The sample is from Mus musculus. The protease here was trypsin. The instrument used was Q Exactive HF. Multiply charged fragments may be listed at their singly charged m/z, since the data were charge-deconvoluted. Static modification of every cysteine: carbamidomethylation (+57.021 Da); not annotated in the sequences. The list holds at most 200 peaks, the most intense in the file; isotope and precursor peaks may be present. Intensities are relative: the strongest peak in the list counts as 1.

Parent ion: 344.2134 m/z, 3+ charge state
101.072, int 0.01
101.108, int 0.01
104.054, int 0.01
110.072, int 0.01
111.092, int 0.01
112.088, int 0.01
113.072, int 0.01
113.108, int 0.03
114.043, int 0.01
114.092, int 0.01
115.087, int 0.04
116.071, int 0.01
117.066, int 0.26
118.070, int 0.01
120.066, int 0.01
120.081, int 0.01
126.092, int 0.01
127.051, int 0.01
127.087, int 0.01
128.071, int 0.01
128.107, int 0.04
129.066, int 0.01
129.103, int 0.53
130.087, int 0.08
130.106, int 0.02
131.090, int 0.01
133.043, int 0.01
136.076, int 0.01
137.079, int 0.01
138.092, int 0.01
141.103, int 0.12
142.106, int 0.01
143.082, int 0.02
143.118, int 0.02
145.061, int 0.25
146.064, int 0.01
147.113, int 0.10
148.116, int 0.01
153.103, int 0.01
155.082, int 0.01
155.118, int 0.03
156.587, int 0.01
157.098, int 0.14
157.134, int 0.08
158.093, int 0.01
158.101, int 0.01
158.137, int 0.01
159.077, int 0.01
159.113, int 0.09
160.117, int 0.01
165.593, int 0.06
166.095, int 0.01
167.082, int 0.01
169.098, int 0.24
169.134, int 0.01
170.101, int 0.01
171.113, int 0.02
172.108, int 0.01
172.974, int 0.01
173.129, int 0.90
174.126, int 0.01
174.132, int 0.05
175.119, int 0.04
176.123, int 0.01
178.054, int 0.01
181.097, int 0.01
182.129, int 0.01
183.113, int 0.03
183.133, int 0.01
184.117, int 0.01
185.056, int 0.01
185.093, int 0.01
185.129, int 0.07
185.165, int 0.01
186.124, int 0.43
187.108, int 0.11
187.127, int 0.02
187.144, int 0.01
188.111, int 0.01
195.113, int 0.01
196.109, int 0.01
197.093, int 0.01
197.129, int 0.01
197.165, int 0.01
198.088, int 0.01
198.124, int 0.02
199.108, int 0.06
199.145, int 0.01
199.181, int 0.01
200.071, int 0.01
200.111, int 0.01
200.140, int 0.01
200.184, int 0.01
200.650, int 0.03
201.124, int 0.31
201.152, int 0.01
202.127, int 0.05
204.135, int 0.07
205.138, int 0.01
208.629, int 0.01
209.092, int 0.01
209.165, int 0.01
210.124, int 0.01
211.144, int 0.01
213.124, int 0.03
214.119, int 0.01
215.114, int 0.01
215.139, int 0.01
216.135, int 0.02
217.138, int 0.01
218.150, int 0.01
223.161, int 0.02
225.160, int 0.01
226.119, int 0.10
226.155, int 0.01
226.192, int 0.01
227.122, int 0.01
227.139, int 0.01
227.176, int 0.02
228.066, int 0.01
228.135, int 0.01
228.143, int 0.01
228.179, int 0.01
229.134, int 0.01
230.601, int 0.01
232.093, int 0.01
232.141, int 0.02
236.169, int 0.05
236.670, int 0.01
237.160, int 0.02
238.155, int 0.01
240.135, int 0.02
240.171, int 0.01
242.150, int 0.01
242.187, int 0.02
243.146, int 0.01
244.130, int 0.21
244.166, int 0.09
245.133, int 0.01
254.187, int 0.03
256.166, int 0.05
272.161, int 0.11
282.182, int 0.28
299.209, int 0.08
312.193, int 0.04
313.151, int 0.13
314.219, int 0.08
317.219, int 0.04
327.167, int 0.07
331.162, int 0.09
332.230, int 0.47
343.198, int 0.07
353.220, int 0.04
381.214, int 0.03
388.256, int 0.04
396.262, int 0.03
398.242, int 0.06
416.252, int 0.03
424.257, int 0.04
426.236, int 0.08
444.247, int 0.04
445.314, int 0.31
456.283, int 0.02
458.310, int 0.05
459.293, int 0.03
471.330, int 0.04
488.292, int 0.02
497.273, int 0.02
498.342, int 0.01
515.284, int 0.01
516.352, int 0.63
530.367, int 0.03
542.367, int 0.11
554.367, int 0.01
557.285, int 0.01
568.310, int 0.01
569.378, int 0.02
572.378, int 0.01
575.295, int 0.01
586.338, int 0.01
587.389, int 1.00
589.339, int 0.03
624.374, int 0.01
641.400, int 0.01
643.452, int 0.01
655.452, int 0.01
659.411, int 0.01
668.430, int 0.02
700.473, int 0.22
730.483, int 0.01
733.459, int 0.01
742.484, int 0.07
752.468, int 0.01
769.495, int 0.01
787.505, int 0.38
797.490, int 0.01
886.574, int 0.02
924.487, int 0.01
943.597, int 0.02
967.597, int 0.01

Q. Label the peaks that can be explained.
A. y1+ (147.113), y2+ (218.150), y3+ (317.219), y3++ (159.113), y7+ (730.483), y8+ (787.505), y9+ (886.574), y10+ (943.597), b2+ (145.061), b3+ (244.130), y1-H2O+ (129.103), y1-NH3+ (130.087), y2-H2O+ (200.140), y2-NH3+ (201.124), y3-H2O+ (299.209), y8-H2O+ (769.495), b2-H2O+ (127.051), b3-H2O+ (226.119), b9-H2O++ (398.242), a2+ (117.066), a3+ (216.135), Imm-K (101.108), a2+ isotope (118.070), y1-H2O+ isotope (130.106), y1-NH3+ isotope (131.090), b2+ isotope (146.064), y1+ isotope (148.116), y2-NH3+ isotope (202.127), a3+ isotope (217.138), b3-H2O+ isotope (227.122), b3+ isotope (245.133)

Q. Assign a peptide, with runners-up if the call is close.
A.
1. SGVGKTALVAK | 90%
2. GVMRVGLVAK with an M+1 precursor | 5%
The fragments do not clearly separate these candidates.